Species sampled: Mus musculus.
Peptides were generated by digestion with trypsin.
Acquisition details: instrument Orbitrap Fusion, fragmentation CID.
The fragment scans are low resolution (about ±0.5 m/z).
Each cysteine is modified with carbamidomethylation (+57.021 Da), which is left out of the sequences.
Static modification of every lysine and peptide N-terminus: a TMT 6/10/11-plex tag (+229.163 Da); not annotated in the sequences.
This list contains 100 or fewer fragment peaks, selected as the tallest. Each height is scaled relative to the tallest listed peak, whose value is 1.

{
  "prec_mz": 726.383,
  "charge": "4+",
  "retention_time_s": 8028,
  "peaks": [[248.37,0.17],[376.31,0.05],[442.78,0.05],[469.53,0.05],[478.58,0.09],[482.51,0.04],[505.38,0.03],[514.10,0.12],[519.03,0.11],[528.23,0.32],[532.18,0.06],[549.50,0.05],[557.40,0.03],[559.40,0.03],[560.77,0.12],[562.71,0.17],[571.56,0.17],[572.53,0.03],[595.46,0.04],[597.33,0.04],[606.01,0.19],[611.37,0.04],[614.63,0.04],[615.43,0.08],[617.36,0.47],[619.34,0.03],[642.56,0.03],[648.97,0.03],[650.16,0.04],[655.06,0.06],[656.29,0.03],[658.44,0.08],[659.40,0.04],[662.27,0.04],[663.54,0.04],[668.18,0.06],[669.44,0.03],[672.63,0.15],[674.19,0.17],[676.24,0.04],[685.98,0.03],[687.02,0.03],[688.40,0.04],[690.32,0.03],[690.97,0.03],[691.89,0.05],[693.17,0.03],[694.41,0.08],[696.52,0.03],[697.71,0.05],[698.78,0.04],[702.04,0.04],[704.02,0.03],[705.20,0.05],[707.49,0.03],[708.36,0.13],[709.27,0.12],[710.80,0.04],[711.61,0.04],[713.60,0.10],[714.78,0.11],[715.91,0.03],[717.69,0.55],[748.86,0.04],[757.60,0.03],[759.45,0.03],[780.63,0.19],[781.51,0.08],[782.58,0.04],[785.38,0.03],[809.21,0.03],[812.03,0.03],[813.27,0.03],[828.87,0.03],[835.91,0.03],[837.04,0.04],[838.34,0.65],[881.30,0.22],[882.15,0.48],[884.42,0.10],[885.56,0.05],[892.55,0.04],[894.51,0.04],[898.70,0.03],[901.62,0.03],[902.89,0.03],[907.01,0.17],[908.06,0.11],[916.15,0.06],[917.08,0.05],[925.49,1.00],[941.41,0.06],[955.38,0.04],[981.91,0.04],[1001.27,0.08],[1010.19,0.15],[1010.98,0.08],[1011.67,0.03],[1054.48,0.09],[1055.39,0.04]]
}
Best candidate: VSFSYAGLSSDDPDLGPAHVVTVIAR
Estimated confidence: secure, 99%
Modifications: only the fixed ones; Molecular formula: C127[13C]4H205N32[15N]O41; Calculated monoisotopic mass: 2901.5075 Da; Matched intensity: 27%; Backbone bonds with an ion: 10 of 25; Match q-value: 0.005; Neutral mass: 2901.503 Da
What each peak is: 559.40: y5; 571.56: b9^2; 617.36: y18^3 or y12^2; 658.44: y6; 659.40: y6 13C; 674.19: y13^2 or y20^3; 757.60: y7; 780.63: y15^2; 838.34: y16^2; 881.30: y17^2; 884.42: b6; 885.56: b6 13C; 894.51: y8; 941.41: b7; 1010.19: y20^2; 1054.48: b8; 1055.39: b8 13C